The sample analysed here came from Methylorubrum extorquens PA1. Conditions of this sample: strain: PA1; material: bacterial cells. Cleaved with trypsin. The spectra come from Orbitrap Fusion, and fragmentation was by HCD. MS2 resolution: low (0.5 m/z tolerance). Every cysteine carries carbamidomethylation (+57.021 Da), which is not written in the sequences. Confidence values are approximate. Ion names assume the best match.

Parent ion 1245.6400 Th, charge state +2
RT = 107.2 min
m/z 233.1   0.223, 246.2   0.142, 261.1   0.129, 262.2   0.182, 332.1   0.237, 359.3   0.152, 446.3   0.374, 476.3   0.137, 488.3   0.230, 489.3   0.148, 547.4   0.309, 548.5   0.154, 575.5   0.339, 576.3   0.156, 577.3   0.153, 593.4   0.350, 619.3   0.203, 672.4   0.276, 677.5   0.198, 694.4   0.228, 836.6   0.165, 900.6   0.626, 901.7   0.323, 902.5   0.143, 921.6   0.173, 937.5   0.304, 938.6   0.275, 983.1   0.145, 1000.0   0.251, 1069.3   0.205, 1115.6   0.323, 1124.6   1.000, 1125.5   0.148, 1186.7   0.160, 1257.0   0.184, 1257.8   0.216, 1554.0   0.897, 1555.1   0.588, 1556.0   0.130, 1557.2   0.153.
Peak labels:
- 246.2: y2
- 359.3: y3
- 476.3: a5
- 488.3: y4
- 547.4: a6
- 575.5: b6
- 576.3: b6 isotope
- 619.3: y5
- 672.4: b7-NH3
- 836.6: b8
- 900.6: y8
- 901.7: y8 isotope
- 937.5: b9
- 1000.0: y9
- 1124.6: y21²⁺
- 1257.0: y12
- 1554.0: y15
- 1555.1: y15 isotope
Peptide: SGVPYANFTPSIAADVPALMELAR (confidence 99%)
Calculated monoisotopic mass: 2489.2624 Da; Error: +1.2 ppm; Matched intensity: 59%; Backbone bonds with an ion: 11 of 23; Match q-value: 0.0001; Protein match: Inositol-3-phosphate synthase (BK022_13930, A0A1S1P4I2); Residues: 192-215; Species: Methylorubrum extorquens; Residues the ladder does not order: S1-V3, P4-A6, N7-F8, P10-I12, A13-D15, P17-L19, A23-R24